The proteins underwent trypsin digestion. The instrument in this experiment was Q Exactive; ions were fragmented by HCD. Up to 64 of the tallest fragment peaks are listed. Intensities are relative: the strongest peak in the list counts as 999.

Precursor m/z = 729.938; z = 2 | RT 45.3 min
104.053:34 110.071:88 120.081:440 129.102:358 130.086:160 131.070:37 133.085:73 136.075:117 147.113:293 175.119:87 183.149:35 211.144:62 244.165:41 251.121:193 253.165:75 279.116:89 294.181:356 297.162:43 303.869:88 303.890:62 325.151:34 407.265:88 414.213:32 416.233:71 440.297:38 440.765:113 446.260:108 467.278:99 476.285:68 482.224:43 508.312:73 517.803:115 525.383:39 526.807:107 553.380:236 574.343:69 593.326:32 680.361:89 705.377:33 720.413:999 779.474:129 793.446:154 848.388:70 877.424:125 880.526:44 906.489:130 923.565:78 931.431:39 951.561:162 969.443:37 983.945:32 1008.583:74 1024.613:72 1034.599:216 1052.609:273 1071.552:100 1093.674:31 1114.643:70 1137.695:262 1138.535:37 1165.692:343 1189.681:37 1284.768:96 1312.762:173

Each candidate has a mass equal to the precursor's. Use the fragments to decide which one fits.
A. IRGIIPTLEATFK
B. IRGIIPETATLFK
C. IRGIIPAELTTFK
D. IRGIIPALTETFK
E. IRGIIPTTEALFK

Option: B; peptide: IRGIIPETATLFK.

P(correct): 0.99
Peaks accounted for: 120.081 -> Imm-F, 129.102 -> y(1)-H2O, 294.181 -> y(2), 1165.692 -> b(11), 147.113 -> y(1), 1052.609 -> b(10), 1137.695 -> a(11), 553.380 -> b(5), 1034.599 -> b(10)-H2O, 1312.762 -> b(12), 951.561 -> b(9), 130.086 -> y(1)-NH3, 906.489 -> y(8), 779.474 -> b(7), 517.803 -> b(10)-H2O^2+, 440.765 -> b(8)^2+, 526.807 -> b(10)^2+, 467.278 -> b(9)-H2O^2+, 1284.768 -> a(12), 407.265 -> y(3), 923.565 -> a(9), 253.165 -> b(2)-NH3, 508.312 -> y(4), 1024.613 -> a(10), 1114.643 -> y(10)-H2O, 574.343 -> b(11)-H2O^2+, 476.285 -> b(9)^2+, 211.144 -> int(IP), 880.526 -> b(8), 525.383 -> a(5), 440.297 -> b(4), 1189.681 -> y(11), 183.149 -> int(IP-CO)